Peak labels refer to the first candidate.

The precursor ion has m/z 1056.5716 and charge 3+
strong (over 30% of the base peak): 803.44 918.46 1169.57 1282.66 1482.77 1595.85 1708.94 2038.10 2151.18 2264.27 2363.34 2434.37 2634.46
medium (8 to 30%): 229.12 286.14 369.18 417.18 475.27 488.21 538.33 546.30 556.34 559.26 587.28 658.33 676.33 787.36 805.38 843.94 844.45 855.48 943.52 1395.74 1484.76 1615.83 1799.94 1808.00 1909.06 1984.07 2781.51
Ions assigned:
y13: 1282.66
y15: 1482.77
y22: 2264.27
y16: 1595.85
y21: 2151.18
y12: 1169.57
y17: 1708.94
y23: 2363.34
y20: 2038.10
y24: 2434.37
y26: 2634.46
y10: 918.46
y9: 803.44
y14: 1395.74
y19: 1909.06
b2: 229.12
y6: 546.30
b8-H2O: 787.36
y27: 2781.51
b8: 805.38
b4-H2O: 369.18
b3: 286.14
y18: 1808.00
b6-H2O: 587.28
y5: 475.27
Interpretation: VEGTFAEAVLLETVILSILNHDSAVAAAASR - 99%
Modified residues: none; Mass error: +1.8 ppm; From protein: Nicotinate phosphoribosyltransferase (pncB1, A0ABY3Z7S7); Protein positions: 122-152; Organism: Streptomyces rimosus

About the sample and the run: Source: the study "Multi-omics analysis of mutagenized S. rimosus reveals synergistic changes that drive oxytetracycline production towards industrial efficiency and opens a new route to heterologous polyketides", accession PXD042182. In terms of species, the sample is from Streptomyces rimosus subsp. rimosus. Experimental condition: material: cells. The protein sample was treated with trypsin for digestion. Mass spectrometer: Q Exactive HF. Where isotope peaks gave a fragment's charge, it was converted to its singly charged m/z.